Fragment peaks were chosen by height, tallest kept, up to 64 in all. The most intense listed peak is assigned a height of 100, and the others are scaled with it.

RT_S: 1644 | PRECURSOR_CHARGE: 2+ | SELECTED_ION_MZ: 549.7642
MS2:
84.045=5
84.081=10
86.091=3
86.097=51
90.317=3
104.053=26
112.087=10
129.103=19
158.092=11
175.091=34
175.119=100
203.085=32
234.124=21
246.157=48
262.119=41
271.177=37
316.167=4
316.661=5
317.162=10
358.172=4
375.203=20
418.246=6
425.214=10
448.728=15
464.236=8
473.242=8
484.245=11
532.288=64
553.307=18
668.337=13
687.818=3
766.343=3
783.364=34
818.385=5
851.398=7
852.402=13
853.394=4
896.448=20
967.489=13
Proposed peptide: MAIDDKYSR (99%)
Modifications: none; Mass error: -3.4 ppm; Explained intensity: 56%; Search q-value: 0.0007; From protein: U4/U6.U5 tri-snRNP-associated protein 1 (Sart1, Q9Z315); Residues: 685-693; Protein's organism: Mus musculus; Precursor neutral mass: 1097.514 Da
Peak labels: K-NH3 immonium 84.081, L/I immonium 86.097, M immonium 104.053, R-NH3 immonium 112.087, y1-NH3 158.092, a2 175.091, y1 175.119, b2 203.085, b3 316.167, y3 425.214, y7(2+) 448.728, y8(2+) 484.245, y4 553.307, y5 668.337, y6-NH3 766.343, y6 783.364, y7 896.448, y8 967.489

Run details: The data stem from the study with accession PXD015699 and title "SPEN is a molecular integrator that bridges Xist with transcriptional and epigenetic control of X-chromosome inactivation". The sample under study is from Mus musculus. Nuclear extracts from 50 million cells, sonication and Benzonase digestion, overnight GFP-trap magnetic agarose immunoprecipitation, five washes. Conditions of this sample: material: nuclear extract; extract: GFP-trap immunoprecipitate. Protease used: trypsin. The spectra come from Q Exactive HF-X, and fragmentation was by HCD.